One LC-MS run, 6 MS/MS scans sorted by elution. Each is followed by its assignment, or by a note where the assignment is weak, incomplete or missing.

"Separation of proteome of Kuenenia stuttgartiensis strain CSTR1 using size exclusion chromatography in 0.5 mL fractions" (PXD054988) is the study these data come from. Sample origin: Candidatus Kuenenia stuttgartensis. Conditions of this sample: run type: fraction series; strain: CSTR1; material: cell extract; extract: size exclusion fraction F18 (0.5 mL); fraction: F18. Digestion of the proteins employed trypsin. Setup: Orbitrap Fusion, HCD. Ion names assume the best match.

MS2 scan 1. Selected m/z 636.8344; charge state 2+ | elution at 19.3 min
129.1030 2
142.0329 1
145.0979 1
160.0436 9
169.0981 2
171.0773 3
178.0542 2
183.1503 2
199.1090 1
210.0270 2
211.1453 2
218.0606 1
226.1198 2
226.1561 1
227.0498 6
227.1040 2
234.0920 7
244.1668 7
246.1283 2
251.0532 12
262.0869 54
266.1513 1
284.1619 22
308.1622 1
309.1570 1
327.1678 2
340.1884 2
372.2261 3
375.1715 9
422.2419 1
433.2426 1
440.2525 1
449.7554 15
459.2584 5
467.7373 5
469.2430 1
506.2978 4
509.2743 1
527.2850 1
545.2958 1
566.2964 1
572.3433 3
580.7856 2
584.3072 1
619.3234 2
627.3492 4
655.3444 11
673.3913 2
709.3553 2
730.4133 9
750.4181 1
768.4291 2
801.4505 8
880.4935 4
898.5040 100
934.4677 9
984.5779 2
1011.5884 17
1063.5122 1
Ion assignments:
ion	m/z
y2+	244.1668
y4+	372.2261
y5+	459.2584
y6+	572.3433
y7+	673.3913
y8+	730.4133
y9+	801.4505
y10+	898.5040
y10++	449.7554
y11+	1011.5884
y11++	506.2978
b2+	262.0869
b3+	375.1715
y1-H2O+	129.1030
y2-H2O+	226.1561
y10-H2O+	880.4935
a2+	234.0920
internal PA	169.0981
internal LP-CO	183.1503
internal LP	211.1453
internal PAG	226.1198
internal PAGT	327.1678
internal PAGTL	440.2525
internal PAGTLS	527.2850
Possible peptides:
1. TC(+57.02)LPAGTLSGAPK (0.99)

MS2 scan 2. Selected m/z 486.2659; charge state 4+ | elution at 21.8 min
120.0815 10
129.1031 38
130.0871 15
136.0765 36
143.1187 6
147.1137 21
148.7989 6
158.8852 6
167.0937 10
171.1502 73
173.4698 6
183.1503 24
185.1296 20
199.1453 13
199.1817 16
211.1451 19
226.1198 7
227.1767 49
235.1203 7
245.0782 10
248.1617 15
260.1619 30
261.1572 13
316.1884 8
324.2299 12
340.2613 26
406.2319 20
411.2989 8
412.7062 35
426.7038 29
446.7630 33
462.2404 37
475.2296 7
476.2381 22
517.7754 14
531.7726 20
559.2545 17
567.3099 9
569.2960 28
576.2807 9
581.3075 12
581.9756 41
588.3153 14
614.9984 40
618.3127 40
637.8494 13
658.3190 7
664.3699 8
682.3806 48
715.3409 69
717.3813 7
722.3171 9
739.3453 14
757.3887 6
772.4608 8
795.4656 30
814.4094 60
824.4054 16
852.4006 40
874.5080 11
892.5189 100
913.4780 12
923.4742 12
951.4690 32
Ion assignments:
ion	m/z
y1+	147.1137
y2+	248.1617
y4+	406.2319
y5+	569.2960
y6+	682.3806
y7+	795.4656
y8+	892.5189
y8++	446.7630
y16+++	581.9756
y17+++	614.9984
b2+	199.1453
b9+	913.4780
y1-H2O+	129.1031
y1-NH3+	130.0871
y6-H2O+	664.3699
y8-H2O+	874.5080
y14-NH3++	757.3887
a2+	171.1502
internal PLL	324.2299
imm. Y	136.0765
Possible peptides:
1. VVGRDESLGHPLLYGTTK (0.99)

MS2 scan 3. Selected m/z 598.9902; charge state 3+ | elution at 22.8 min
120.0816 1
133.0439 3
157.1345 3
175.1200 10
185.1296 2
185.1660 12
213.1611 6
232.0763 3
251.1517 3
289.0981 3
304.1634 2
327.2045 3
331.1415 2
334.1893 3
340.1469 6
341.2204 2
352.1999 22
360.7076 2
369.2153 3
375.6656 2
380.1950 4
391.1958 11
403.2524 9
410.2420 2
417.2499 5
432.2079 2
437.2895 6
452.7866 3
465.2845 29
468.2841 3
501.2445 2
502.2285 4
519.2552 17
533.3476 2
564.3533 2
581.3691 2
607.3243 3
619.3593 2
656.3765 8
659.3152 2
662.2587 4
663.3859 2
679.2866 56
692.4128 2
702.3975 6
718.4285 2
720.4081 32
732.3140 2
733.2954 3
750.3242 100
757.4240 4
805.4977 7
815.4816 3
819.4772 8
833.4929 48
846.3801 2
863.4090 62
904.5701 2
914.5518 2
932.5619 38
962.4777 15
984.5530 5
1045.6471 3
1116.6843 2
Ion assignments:
ion	m/z
y1+	175.1200
y2+	304.1634
y3+	391.1958
y4+	519.2552
y5+	679.2866
y5++	340.1469
y6+	750.3242
y6++	375.6656
y7+	863.4090
y7++	432.2079
y8+	962.4777
b3+	352.1999
b4+	465.2845
b6+	663.3859
b7+	720.4081
b7++	360.7076
b8+	833.4929
b8++	417.2499
b9+	932.5619
b10+	1045.6471
b11+	1116.6843
y4-H2O+	501.2445
y4-NH3+	502.2285
y5-NH3+	662.2587
y5-H2O++	331.1415
y6-H2O+	732.3140
y6-NH3+	733.2954
y7-NH3+	846.3801
b3-H2O+	334.1893
b7-H2O+	702.3975
b8-H2O+	815.4816
b9-H2O+	914.5518
a4+	437.2895
a7+	692.4128
a8+	805.4977
a9+	904.5701
internal IA-CO	157.1345
internal IA	185.1296
internal IV-CO	185.1660
internal IV	213.1611
internal AC(+57.02)	232.0763
internal HL	251.1517
internal C(+57.02)Q	289.0981
internal LPTG	369.2153
internal PTGIV	468.2841
internal PTGIVI	581.3691
imm. C(cam)	133.0439
Possible peptides:
1. ITHLPTGIVIAC(+57.02)QSER (0.99)

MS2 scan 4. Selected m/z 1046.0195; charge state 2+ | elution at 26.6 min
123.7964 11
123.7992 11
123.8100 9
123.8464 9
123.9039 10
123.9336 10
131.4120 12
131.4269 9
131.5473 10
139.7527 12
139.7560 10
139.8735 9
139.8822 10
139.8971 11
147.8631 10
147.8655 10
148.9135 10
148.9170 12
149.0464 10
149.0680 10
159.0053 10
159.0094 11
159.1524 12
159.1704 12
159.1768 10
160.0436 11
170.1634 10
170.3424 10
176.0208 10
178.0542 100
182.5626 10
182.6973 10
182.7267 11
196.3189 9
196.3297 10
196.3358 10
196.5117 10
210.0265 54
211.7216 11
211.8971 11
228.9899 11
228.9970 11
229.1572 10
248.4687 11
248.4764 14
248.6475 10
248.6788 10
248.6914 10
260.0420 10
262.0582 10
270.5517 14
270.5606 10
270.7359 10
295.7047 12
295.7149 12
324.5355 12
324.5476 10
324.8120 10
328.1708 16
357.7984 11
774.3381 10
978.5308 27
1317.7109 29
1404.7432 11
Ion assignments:
ion	m/z
y9+	978.5308
y12+	1317.7109
y13+	1404.7432
b3+	328.1708
b7+	774.3381
Possible peptides:
1. MPVTEESPIEPLSQYGVSK (0.60)

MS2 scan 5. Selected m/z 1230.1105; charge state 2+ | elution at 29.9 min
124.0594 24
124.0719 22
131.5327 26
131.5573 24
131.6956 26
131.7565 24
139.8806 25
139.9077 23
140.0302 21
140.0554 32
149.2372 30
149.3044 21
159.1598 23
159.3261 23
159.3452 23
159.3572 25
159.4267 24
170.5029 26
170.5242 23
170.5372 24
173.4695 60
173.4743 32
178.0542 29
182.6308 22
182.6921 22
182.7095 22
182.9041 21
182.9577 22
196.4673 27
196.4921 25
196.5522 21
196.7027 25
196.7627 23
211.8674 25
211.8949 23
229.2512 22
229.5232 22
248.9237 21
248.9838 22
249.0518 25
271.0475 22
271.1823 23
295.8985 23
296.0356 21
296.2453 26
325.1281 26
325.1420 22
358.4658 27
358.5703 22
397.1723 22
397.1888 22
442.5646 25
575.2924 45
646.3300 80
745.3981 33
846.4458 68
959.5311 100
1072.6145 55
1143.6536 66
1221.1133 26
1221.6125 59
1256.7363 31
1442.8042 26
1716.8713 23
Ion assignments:
ion	m/z
y6+	575.2924
y7+	646.3300
y8+	745.3981
y9+	846.4458
y10+	959.5311
y11+	1072.6145
y12+	1143.6536
y13+	1256.7363
y15+	1442.8042
y17+	1716.8713
b4-NH3+	397.1723
parent-H2O++	1221.1133
parent-NH3++	1221.6125
Possible peptides:
1. QVGEESLC(+57.02)NGEIAILTVAGGQGTR (0.90)

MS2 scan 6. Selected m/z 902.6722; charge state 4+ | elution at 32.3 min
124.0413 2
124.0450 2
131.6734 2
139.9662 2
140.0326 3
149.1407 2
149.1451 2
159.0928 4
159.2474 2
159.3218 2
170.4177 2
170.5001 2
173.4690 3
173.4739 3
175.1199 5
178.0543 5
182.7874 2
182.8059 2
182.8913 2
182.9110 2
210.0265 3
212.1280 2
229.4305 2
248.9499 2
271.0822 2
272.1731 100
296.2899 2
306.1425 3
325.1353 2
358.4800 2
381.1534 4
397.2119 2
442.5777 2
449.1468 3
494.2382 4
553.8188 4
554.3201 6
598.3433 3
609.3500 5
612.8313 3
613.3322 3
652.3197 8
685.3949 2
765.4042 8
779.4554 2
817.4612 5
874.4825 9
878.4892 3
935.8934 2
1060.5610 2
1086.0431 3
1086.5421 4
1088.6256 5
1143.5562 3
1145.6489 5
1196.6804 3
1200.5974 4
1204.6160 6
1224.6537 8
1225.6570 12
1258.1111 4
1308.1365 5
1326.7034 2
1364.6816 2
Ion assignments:
ion	m/z
y1+	175.1199
y2+	272.1731
y6+	652.3197
y7+	765.4042
y8+	878.4892
y10+	1088.6256
y11+	1145.6489
b5+	449.1468
b17++	935.8934
internal GHAD	381.1534
imm. W	159.0928
Possible peptides:
1. SGSGC(+57.02)C(+57.02)LTDIDGNRYVDYVGSWGPLILGHADPR (0.90)